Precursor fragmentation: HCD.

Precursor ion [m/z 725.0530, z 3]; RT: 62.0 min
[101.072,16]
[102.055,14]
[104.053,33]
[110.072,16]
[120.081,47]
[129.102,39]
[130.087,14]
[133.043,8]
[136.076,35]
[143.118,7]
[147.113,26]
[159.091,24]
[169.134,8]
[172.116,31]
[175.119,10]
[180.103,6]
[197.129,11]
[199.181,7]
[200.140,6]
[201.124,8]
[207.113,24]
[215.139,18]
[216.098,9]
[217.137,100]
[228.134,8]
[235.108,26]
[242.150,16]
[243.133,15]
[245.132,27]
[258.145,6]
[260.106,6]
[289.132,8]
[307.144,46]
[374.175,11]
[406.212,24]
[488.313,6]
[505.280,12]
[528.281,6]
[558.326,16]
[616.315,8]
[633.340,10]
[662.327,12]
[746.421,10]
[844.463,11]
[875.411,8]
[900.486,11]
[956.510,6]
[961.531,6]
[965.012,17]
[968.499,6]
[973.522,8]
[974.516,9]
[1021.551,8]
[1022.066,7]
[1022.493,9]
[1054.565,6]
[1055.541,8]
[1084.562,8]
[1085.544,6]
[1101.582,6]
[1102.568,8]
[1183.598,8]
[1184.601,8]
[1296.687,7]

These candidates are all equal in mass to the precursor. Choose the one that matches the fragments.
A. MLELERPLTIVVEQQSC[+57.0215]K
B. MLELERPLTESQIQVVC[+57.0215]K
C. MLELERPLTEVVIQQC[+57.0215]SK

Answer: B

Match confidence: near certain, 99%
Fragment ions: 101.07 imm Q, 102.06 imm E, 104.05 imm M, 129.10 y1-H2O, 130.09 y1-NH3, 133.04 imm C(cam), 147.11 y1, 217.14 a2, 245.13 b2, 289.13 y2-H2O, 307.14 y2, 374.18 b3, 406.21 y3, 505.28 y4, 528.28 internal ELER, 616.32 y5-NH3, 633.34 y5, 746.42 y6, 900.49 y15²⁺, 965.01 y16²⁺, 1021.55 y17²⁺